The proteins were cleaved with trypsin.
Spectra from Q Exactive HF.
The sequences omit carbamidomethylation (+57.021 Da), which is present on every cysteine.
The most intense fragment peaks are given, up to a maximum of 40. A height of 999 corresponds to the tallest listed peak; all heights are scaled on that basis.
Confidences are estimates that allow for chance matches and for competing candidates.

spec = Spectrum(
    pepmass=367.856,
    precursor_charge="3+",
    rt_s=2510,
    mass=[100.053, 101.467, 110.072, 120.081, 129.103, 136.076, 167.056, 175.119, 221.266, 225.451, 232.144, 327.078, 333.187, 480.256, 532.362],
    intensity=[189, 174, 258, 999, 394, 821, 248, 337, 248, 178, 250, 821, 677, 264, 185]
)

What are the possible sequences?
* AKVCYFTGR | 99%

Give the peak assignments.
imm(F) at 120.081; imm(Y) at 136.076; y1 at 175.119; y2 at 232.144; y3 at 333.187; y4 at 480.256

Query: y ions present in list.
y1, y2, y3 and y4.

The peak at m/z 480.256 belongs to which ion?
That's y4 at m/z 480.256, in other words the last 4 residues (FTGR), charge 1+.

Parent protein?
Large ribosomal subunit protein bL28 (rpmB, P66155), residues 2 to 10.